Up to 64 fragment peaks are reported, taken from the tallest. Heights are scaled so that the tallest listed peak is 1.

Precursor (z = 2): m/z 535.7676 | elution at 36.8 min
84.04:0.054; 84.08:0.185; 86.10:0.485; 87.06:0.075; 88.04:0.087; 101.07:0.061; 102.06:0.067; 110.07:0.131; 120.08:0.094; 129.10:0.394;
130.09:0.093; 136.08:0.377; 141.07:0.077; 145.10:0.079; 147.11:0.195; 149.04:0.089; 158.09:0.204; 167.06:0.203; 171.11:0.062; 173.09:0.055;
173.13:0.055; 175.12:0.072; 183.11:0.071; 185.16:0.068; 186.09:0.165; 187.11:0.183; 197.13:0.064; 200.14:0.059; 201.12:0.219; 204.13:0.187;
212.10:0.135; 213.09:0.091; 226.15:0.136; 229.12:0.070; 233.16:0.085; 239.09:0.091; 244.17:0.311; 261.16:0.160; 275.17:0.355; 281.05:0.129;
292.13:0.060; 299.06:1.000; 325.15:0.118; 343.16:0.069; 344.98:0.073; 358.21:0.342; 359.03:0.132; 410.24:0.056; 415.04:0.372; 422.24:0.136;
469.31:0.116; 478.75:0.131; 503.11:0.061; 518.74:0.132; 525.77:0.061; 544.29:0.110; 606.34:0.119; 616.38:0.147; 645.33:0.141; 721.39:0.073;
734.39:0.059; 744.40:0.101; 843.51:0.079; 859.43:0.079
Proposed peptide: NPDVTWNPK - 99%
Formula: C48H71N13O15 | Calculated mass: 1069.5193 Da | Precursor mass error: +1.3 ppm | Intensity explained: 26% | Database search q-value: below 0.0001 | Protein's organism: Nasonia vitripennis | Measured neutral mass: 1069.521 Da | Order not fixed by the main ion series: none
Peak assignments:
84.04:0.054 unknown; 84.08:0.185 Imm-K-NH3; 86.10:0.485 unknown; 87.06:0.075 a1; 88.04:0.087 Imm-D; 101.07:0.061 unknown; 102.06:0.067 unknown; 110.07:0.131 unknown; 120.08:0.094 unknown; 129.10:0.394 y1-H2O;
130.09:0.093 y1-NH3; 136.08:0.377 unknown; 141.07:0.077 unknown; 145.10:0.079 unknown; 147.11:0.195 y1; 149.04:0.089 unknown; 158.09:0.204 unknown; 167.06:0.203 unknown; 171.11:0.062 unknown; 173.09:0.055 unknown;
173.13:0.055 unknown; 175.12:0.072 unknown; 183.11:0.071 unknown; 185.16:0.068 unknown; 186.09:0.165 unknown; 187.11:0.183 unknown; 197.13:0.064 unknown; 200.14:0.059 unknown; 201.12:0.219 unknown; 204.13:0.187 unknown;
212.10:0.135 b2; 213.09:0.091 unknown; 226.15:0.136 y2-H2O; 229.12:0.070 unknown; 233.16:0.085 unknown; 239.09:0.091 unknown; 244.17:0.311 y2; 261.16:0.160 unknown; 275.17:0.355 unknown; 281.05:0.129 unknown;
292.13:0.060 unknown; 299.06:1.000 unknown; 325.15:0.118 unknown; 343.16:0.069 unknown; 344.98:0.073 unknown; 358.21:0.342 y3; 359.03:0.132 unknown; 410.24:0.056 unknown; 415.04:0.372 unknown; 422.24:0.136 unknown;
469.31:0.116 unknown; 478.75:0.131 y8++; 503.11:0.061 unknown; 518.74:0.132 unknown; 525.77:0.061 unknown; 544.29:0.110 y4; 606.34:0.119 unknown; 616.38:0.147 unknown; 645.33:0.141 y5; 721.39:0.073 unknown;
734.39:0.059 unknown; 744.40:0.101 y6; 843.51:0.079 unknown; 859.43:0.079 y7

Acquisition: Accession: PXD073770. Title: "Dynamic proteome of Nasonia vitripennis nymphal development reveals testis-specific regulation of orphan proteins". The specimen is from Nasonia vitripennis. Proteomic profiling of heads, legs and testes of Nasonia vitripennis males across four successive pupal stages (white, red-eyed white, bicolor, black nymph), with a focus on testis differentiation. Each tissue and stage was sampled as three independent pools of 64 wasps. Protease for the digest: trypsin. MS used: Q Exactive HF.